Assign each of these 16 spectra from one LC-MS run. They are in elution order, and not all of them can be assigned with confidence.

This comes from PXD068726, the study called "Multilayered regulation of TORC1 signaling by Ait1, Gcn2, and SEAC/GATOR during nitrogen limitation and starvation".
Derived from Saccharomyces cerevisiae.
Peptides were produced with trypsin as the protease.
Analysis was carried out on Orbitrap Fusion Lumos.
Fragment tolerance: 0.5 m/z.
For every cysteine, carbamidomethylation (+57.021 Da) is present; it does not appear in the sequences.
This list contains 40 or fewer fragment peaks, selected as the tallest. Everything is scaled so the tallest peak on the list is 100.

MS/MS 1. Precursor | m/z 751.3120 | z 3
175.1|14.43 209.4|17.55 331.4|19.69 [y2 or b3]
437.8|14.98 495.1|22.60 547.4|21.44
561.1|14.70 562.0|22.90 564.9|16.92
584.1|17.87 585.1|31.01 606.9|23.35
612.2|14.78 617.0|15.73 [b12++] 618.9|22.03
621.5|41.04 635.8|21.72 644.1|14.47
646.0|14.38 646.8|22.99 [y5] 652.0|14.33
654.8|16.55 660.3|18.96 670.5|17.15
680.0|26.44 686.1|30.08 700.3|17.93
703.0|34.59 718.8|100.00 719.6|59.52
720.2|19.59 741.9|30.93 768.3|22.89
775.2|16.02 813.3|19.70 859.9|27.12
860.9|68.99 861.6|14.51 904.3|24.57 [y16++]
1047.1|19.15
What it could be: {"ENSNSPSSEGNEEDEAEDRR with an M+1 precursor": "likely"}
Measured neutral mass: 2250.914 Da (M+1 peak)

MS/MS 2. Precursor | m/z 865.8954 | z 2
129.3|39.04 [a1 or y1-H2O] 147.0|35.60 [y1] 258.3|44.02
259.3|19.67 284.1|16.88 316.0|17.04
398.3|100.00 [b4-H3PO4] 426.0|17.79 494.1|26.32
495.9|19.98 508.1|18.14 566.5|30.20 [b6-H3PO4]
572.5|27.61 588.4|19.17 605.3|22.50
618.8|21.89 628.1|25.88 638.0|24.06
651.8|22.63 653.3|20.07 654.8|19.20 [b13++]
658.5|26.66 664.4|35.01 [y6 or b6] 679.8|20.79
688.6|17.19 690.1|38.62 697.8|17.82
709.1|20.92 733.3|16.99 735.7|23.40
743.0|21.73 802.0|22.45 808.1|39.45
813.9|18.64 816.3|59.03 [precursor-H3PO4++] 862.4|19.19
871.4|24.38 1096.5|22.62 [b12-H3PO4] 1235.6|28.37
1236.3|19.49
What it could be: {"RSAT(+79.97)PANSSNGANFQK with an M+1 precursor": "likely", "RS(+79.97)ATPANSSNGANFQK with an M+1 precursor": "long shot"}
Measured neutral mass: 1729.776 Da (M+1 peak)

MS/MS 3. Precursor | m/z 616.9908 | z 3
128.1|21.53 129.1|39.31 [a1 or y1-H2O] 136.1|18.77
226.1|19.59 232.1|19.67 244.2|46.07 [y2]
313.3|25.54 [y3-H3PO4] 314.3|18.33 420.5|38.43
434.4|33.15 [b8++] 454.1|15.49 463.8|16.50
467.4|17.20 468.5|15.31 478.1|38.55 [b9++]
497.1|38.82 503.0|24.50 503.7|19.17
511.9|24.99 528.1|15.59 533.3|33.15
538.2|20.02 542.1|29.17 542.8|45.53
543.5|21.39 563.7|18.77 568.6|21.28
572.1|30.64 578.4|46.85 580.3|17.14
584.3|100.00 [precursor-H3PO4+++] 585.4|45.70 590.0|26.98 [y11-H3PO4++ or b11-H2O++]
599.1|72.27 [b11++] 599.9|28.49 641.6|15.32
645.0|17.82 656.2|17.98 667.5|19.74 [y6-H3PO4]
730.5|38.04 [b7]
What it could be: {"RTLSNTGHSEIIKS(+79.97)PK with an M+1 precursor": "near certain"}
Calculated mass: 1846.9302 Da
Measured neutral mass: 1847.951 Da (M+1 peak)
Order not shown by the fragments: R1-G7, E10-I11, I12-S14, P15-K16

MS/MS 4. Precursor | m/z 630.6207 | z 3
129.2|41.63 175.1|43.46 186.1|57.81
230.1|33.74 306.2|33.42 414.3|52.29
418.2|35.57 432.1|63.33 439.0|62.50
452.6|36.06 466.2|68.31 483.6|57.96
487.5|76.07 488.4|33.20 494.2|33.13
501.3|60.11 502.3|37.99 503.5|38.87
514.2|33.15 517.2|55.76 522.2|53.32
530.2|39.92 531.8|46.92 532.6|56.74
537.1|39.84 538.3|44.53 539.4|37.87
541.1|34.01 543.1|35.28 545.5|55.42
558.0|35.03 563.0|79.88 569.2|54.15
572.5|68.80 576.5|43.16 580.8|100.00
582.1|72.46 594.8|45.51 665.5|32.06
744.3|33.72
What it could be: none found
Measured neutral mass: 1888.840 Da

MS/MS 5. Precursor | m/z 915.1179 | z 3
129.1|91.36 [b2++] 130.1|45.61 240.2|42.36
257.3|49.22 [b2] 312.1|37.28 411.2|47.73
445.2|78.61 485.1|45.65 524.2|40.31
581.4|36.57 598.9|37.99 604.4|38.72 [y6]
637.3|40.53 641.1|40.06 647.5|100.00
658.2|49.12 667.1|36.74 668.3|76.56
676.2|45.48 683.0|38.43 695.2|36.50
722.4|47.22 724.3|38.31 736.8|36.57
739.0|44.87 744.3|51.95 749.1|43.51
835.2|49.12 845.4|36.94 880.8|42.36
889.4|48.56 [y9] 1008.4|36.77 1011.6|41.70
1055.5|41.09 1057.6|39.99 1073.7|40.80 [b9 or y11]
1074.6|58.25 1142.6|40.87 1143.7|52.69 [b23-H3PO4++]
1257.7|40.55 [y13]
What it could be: {"KKPS(+79.97)ITKLPASSS(+79.97)PSPSPTSSASPSR with an M+1 precursor": "long shot", "KKPSITKLPASS(+79.97)S(+79.97)PSPSPTSSASPSR with an M+1 precursor": "long shot", "KKPSITKLPASSS(+79.97)PS(+79.97)PSPTSSASPSR with an M+1 precursor": "long shot", "KKPSITKLPAS(+79.97)SS(+79.97)PSPSPTSSASPSR with an M+1 precursor": "long shot"}
Measured neutral mass: 2742.332 Da (M+1 peak)

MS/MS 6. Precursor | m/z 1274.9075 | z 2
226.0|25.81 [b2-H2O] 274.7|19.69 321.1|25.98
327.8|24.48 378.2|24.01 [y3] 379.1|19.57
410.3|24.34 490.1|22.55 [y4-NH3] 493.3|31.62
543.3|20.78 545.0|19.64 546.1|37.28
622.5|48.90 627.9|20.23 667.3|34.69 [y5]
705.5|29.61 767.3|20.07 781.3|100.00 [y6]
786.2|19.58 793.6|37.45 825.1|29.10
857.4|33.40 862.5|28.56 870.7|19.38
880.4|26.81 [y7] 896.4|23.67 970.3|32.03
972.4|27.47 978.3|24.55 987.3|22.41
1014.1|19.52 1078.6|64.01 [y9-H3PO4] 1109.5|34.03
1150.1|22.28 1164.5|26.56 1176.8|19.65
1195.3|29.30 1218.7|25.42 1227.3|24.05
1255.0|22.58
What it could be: {"ENNNGS(+79.97)DDESDDES(+79.97)VNCEACK with an M+1 precursor": "toss-up", "ENNNGSDDES(+79.97)DDES(+79.97)VNCEACK with an M+1 precursor": "long shot", "ENNNGS(+79.97)DDES(+79.97)DDESVNCEACK with an M+1 precursor": "long shot"}
Measured neutral mass: 2547.800 Da (M+1 peak)

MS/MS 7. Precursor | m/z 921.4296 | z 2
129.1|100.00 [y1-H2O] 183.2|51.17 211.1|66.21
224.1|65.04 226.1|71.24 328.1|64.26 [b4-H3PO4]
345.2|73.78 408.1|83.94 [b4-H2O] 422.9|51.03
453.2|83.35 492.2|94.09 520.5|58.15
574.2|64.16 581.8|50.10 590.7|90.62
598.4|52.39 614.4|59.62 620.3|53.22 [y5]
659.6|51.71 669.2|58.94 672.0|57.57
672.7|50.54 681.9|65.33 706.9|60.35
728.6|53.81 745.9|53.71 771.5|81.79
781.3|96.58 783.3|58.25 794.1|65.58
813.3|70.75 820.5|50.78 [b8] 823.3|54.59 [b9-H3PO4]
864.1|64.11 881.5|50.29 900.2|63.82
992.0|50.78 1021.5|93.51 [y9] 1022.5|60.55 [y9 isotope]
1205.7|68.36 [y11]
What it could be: {"S(+79.97)NSGPIAITDNAETDKK with an M+1 precursor": "toss-up", "SNS(+79.97)GPIAITDNAETDKK with an M+1 precursor": "toss-up"}
Measured neutral mass: 1840.845 Da (M+1 peak)

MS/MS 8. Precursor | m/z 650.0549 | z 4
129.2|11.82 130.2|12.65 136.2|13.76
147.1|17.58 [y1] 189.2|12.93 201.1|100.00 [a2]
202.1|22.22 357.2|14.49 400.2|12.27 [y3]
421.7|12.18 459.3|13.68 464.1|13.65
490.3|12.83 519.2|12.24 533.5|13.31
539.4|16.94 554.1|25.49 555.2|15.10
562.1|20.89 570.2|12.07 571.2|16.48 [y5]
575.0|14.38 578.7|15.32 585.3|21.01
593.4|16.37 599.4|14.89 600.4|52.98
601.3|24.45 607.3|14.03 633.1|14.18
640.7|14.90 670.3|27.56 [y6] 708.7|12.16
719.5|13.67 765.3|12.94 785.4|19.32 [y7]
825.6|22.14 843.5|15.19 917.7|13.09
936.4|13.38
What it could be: {"DLSTLVHSSS(+79.97)PSTSSNMDVGNPRK with an M+1 precursor": "long shot", "DLSTLVHSSSPSTSS(+79.97)NMDVGNPRK with an M+1 precursor": "long shot", "DLSTLVHSSSPSTS(+79.97)SNMDVGNPRK with an M+1 precursor": "long shot", "DLSTLVHSSSPS(+79.97)TSSNMDVGNPRK with an M+1 precursor": "long shot"}
Measured neutral mass: 2596.190 Da (M+1 peak)

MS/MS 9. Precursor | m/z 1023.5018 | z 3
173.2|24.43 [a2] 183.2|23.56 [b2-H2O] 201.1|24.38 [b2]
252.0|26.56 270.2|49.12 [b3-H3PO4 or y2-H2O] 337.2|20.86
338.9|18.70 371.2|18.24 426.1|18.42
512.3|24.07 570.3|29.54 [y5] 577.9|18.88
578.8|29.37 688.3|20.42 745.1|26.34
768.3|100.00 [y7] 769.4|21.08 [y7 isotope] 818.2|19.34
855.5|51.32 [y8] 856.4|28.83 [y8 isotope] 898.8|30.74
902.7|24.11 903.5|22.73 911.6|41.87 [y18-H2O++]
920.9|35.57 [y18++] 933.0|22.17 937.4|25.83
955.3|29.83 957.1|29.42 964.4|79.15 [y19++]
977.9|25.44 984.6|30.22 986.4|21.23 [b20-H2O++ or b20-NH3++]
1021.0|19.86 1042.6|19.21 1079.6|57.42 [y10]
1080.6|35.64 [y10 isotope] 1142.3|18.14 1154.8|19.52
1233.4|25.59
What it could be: {"LSS(+79.97)LSASTSNISPSTSSTSISHSPTPANLR with an M+1 precursor": "toss-up", "LS(+79.97)SLSASTSNISPSTSSTSISHSPTPANLR with an M+1 precursor": "long shot", "LSSLSASTSNIS(+79.97)PSTSSTSISHSPTPANLR with an M+1 precursor": "long shot", "LSSLS(+79.97)ASTSNISPSTSSTSISHSPTPANLR with an M+1 precursor": "long shot"}
Measured neutral mass: 3067.484 Da (M+1 peak)

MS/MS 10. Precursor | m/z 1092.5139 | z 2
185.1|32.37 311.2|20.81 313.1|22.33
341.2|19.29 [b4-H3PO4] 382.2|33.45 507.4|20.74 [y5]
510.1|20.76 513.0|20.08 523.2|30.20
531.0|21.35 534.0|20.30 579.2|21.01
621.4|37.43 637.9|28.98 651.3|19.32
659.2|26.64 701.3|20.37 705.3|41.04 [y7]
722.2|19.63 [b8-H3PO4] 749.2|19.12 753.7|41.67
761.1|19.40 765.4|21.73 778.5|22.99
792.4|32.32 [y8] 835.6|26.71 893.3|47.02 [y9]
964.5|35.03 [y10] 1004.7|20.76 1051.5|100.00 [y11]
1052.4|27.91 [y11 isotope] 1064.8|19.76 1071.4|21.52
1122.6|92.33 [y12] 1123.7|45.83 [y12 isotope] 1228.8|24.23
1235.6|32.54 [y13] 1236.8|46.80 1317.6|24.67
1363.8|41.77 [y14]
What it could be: {"AAS(+79.97)EPNGLQLASATSPTSSSAR with an M+1 precursor": "very likely"}
Calculated mass: 2181.9903 Da
Measured neutral mass: 2183.013 Da (M+1 peak)
Order not shown by the fragments: A1-L8, P16-T17, S18-R22

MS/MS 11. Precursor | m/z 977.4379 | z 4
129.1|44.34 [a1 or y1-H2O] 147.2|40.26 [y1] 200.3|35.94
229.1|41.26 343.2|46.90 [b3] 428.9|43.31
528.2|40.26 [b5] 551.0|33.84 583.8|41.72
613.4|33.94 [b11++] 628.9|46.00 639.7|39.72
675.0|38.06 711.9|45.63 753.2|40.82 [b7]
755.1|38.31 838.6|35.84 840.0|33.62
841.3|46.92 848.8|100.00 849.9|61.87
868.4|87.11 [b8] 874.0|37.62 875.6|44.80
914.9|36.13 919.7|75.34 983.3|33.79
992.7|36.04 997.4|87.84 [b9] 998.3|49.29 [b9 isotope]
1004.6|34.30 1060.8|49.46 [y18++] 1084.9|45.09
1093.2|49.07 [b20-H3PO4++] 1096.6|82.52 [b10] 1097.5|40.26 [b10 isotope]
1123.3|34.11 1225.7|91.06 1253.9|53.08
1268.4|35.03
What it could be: {"RADQGPQDEVEATQM(+15.99)NDLTS(+79.97)AIS(+79.97)PSSRQAQELEK with an M+1 precursor": "long shot", "RADQGPQDEVEATQM(+15.99)NDLT(+79.97)SAIS(+79.97)PSSRQAQELEK with an M+1 precursor": "long shot", "RADQGPQDEVEATQM(+15.99)NDLTSAIS(+79.97)PSS(+79.97)RQAQELEK with an M+1 precursor": "long shot", "RADQGPQDEVEATQM(+15.99)NDLTSAIS(+79.97)PS(+79.97)SRQAQELEK with an M+1 precursor": "long shot"}
Measured neutral mass: 3905.722 Da (M+1 peak)

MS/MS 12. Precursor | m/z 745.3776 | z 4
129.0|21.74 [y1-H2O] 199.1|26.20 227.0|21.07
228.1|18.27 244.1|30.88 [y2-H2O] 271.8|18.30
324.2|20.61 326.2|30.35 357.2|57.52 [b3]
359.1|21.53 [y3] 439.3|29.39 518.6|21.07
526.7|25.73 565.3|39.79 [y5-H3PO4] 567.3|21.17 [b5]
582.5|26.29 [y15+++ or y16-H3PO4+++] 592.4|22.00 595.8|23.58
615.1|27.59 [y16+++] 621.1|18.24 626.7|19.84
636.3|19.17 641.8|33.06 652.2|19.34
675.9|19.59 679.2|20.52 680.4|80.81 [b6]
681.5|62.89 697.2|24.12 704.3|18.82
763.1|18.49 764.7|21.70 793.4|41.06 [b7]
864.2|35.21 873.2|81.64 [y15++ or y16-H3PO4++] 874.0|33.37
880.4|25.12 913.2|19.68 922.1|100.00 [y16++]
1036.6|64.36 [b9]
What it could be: {"KIDPIIIQDVPTTGHEDELTVHS(+79.97)PDK with an M+1 precursor": "very likely"}
Calculated mass: 2976.4481 Da
Measured neutral mass: 2977.481 Da (M+1 peak)
Order not shown by the fragments: K1-D3, P4-I5, Q8-D9, P11-S23, P24-K26

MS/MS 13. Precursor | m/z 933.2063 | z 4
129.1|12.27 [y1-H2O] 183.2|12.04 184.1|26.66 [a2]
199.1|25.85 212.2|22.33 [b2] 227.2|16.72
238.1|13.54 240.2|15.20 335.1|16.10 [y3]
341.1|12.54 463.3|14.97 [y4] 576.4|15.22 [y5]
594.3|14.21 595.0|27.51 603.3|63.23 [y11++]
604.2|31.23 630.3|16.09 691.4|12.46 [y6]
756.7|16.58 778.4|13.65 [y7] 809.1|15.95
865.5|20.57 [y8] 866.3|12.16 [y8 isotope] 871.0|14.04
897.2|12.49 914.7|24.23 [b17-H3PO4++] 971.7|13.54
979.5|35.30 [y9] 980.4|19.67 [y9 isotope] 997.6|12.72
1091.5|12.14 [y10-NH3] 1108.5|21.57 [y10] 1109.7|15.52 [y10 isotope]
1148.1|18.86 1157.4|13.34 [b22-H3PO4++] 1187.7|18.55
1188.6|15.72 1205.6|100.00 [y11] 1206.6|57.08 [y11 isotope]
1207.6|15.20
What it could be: {"NPPAIDNNNKLDHTTLS(+79.97)PISTSIPENSSDLQTSK with an M+1 precursor": "toss-up", "NPPAIDNNNKLDHT(+79.97)TLSPISTSIPENSSDLQTSK with an M+1 precursor": "long shot", "NPPAIDNNNKLDHTT(+79.97)LSPISTSIPENSSDLQTSK with an M+1 precursor": "long shot", "NPPAIDNNNKLDHTTLSPIS(+79.97)TSIPENSSDLQTSK with an M+1 precursor": "long shot"}
Measured neutral mass: 3728.796 Da (M+1 peak)

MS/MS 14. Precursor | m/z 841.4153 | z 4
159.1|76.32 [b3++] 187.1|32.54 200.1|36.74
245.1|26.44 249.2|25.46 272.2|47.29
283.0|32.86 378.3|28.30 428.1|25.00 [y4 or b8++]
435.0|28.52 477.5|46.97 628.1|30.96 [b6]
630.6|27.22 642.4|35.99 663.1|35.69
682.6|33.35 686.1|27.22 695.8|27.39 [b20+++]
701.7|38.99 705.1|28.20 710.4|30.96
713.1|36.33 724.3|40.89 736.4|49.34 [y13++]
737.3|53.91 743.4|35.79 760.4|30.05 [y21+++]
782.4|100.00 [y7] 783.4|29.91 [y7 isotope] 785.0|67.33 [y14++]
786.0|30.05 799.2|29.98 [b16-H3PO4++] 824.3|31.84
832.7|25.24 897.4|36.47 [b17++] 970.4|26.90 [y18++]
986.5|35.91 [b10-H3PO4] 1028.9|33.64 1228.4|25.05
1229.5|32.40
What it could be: {"KTSGS(+79.97)SNINDKIPGQSVPPPNSFFPQEPSPK with an M+1 precursor": "long shot", "KTS(+79.97)GSSNINDKIPGQSVPPPNSFFPQEPSPK with an M+1 precursor": "long shot", "KTSGSS(+79.97)NINDKIPGQSVPPPNSFFPQEPSPK with an M+1 precursor": "long shot", "KT(+79.97)SGSSNINDKIPGQSVPPPNSFFPQEPSPK with an M+1 precursor": "long shot"}
Measured neutral mass: 3361.632 Da (M+1 peak)

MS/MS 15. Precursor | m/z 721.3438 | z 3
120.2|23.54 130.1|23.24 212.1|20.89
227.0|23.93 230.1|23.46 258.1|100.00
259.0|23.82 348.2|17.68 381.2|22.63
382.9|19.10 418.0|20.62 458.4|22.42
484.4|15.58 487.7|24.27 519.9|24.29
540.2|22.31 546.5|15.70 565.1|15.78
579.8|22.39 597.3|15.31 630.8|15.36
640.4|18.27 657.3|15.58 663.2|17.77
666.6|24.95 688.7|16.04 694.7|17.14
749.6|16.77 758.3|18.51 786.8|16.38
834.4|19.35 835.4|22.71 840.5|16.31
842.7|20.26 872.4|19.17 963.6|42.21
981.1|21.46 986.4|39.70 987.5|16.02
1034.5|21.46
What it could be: not identified
Measured neutral mass: 2161.010 Da

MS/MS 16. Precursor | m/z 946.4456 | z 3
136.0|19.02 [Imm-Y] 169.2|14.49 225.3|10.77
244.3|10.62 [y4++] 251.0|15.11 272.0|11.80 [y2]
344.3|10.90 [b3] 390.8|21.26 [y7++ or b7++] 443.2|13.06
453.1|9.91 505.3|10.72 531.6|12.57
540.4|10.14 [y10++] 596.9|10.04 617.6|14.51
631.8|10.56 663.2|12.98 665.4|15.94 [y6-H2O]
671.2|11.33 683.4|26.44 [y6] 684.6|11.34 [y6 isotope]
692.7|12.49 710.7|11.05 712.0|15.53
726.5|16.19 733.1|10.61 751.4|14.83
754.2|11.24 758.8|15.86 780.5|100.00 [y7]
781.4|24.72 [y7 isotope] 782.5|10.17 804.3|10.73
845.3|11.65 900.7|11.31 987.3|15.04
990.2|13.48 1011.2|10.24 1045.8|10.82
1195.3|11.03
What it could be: {"IDDLVGS(+79.97)PGSTDYLEDDAIPPVTNPR with an M+1 precursor": "toss-up", "IDDLVGSPGSTDY(+79.97)LEDDAIPPVTNPR with an M+1 precursor": "long shot", "IDDLVGSPGS(+79.97)TDYLEDDAIPPVTNPR with an M+1 precursor": "long shot", "IDDLVGSPGST(+79.97)DYLEDDAIPPVTNPR with an M+1 precursor": "long shot"}
Measured neutral mass: 2836.315 Da (M+1 peak)